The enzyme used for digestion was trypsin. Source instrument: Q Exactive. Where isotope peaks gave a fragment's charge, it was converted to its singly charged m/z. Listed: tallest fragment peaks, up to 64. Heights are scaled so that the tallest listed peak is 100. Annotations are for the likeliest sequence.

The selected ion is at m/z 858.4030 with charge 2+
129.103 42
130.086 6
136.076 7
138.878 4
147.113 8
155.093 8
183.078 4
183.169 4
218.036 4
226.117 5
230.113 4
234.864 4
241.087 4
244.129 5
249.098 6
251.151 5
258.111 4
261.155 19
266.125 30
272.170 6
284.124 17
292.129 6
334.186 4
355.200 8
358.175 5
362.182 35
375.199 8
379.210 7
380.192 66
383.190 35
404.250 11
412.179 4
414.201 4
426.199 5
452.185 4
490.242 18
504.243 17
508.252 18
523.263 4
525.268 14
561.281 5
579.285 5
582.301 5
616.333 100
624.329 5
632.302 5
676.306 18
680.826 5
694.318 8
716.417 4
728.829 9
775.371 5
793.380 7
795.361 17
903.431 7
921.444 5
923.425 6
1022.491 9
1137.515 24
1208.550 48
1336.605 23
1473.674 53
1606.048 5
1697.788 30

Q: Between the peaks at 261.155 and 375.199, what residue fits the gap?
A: That is a gap of 114.044, so it matches asparagine (N) (residue mass 114.043).

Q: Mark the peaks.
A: 147.113 = y1 | 261.155 = y2 | 375.199 = y3 | 504.243 = y4 | 632.302 = y5 | 795.361 = y6 | 923.425 = y7 | 1022.491 = y8 | 1137.515 = y9 | 1208.550 = y10 | 1336.605 = y11 | 1473.674 = y12 | 380.192 = b3 | 508.252 = b4 | 579.285 = b5 | 694.318 = b6 | 793.380 = b7 | 921.444 = b8 | 129.103 = y1-H2O | 130.086 = y1-NH3 | 244.129 = y2-NH3 | 358.175 = y3-NH3 | 728.829 = y12-NH3²⁺ | 362.182 = b3-H2O | 490.242 = b4-H2O | 561.281 = b5-H2O | 676.306 = b6-H2O | 775.371 = b7-H2O | 903.431 = b8-H2O | 251.151 = int LH | 266.125 = int HQ | 292.129 = int QY | 379.210 = int LHQ | 414.201 = int QADV | 452.185 = int HQAD | 136.076 = imm Y

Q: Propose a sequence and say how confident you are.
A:
1. ELHQADVQYQENNK (near certain)

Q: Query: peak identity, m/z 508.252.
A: That peak, m/z 508.252, is b4: the first 4 residues (ELHQ), charge 1+.

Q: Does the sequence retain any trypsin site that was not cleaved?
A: Missed cleavages: none.

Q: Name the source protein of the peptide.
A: Signal transducer and activator of transcription (NEMVEDRAFT_v1g241935, A7S084), residues 165 to 178.

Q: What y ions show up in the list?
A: y1, y2, y3, y4, y5, y6, y7, y8, y9, y10, y11 and y12.